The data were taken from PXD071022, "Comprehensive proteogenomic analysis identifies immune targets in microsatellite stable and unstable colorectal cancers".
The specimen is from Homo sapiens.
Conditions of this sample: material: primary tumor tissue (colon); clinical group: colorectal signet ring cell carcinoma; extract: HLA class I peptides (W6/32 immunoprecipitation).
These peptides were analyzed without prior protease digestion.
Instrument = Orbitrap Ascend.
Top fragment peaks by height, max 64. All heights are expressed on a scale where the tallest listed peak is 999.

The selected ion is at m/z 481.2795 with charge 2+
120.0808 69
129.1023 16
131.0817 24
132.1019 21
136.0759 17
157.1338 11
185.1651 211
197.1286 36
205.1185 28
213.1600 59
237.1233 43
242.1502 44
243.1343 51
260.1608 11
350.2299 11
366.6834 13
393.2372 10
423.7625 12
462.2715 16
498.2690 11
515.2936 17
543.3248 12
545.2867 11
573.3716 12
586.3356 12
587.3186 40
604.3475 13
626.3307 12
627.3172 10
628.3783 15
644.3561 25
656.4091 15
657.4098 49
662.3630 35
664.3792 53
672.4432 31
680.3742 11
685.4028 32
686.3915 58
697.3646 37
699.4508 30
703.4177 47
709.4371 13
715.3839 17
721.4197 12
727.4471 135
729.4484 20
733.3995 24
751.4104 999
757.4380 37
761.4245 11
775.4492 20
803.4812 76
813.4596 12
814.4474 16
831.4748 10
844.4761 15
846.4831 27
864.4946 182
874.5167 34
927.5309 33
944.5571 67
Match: SAMVRVISV (very likely, 90%)
Molecular formula: C41H76N12O12S
Monoisotopic mass: 960.5426 Da
Mass error: +1.9 ppm
Explained intensity: 11%
Source protein: Enhancer of mRNA-decapping protein 4 (EDC4, Q6P2E9)
Stretches of unproven order: none
Peaks accounted for:
mz,ion
205.1185,y2
573.3716,y5
672.4432,y6
803.4812,y7
874.5167,y8
545.2867,b5
644.3561,b6
757.4380,b7
844.4761,b8
393.2372,y7-H2O^2+
131.0817,a2
729.4484,a7